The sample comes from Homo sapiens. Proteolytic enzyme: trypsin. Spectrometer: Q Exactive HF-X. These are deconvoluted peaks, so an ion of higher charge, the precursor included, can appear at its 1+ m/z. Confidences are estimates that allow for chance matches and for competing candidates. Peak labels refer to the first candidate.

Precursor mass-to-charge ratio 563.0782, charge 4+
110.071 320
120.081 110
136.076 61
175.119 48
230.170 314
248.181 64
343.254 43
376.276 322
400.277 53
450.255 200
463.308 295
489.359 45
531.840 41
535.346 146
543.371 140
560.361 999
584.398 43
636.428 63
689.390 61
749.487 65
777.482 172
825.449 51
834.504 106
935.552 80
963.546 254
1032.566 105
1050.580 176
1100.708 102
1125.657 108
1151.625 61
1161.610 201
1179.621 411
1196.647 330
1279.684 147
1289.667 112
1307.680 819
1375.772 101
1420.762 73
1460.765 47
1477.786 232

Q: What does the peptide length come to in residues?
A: The peptide has 17 residues.

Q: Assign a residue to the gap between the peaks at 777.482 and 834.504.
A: The residue matching the gap of 57.022 is glycine (G), residue mass 57.021.

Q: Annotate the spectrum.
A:
* 376.28 = y1 +K(+229.16)
* 463.31 = y2 +S
* 560.36 = y3 +P
* 343.25 = b1 +(+229.16)-L
* 543.37 = b3 +VT
* 777.48 = b5 +PH
* 834.50 = b6 +G
* 963.55 = b7 +E
* 1050.58 = b8 +S
* 1179.62 = b9 +E
* 1307.68 = b10 +Q
* 1420.76 = b11 +I
* 1477.79 = b12 +G
* 1032.57 = b8-18
* 1161.61 = b9-18
* 1289.67 = b10-18
* 1460.77 = b12-17
* 749.49 = a5
* 935.55 = a7
* 1151.63 = a9
* 1279.68 = a10
* 110.07 = Imm-H
* 230.17 = intact tag

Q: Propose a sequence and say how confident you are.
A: {"(+229.16)-LVTPHGESEQIGVIPSK(+229.16)": "confident"}